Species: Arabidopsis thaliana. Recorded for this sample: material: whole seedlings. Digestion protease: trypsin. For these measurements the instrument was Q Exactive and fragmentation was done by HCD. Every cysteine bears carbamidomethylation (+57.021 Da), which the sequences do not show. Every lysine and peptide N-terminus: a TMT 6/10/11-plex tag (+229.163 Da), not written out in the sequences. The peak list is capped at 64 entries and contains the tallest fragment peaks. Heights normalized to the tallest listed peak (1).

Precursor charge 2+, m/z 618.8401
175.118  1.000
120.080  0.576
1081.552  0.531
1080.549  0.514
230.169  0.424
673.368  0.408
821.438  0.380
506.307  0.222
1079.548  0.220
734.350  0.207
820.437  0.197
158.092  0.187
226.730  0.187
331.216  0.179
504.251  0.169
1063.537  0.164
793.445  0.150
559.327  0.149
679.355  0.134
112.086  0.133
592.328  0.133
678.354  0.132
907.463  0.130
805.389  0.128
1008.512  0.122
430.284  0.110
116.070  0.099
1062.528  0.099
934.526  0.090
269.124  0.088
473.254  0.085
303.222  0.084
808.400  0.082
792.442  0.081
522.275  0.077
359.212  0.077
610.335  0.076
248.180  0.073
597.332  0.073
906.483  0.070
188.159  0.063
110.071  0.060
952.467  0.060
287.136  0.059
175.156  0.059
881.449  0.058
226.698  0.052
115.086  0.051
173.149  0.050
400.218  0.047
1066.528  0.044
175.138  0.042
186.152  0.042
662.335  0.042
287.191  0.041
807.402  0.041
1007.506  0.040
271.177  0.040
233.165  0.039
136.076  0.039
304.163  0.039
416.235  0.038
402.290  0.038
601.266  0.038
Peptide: TVENFLER (0.99)
Precursor error: -4.6 ppm | Intensity explained: 45% | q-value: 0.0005 | Observed mass: 1235.666 Da | Specificity: one end was not made by the enzyme
What each peak is:
ion	m/z
y1	175.118
immonium F	120.080
intact tag	230.169
b4	673.368
b5	820.437
y1-NH3	158.092
b1	331.216
internal-ENFL	504.251
b3	559.327
immonium R-NH3	112.086
y5	678.354
b2	430.284
a1	303.222
a5	792.442
precursor-NH3++	610.335
y2-NH3	287.136
y3-NH3	400.218
y6	807.402
y2	304.163
a2	402.290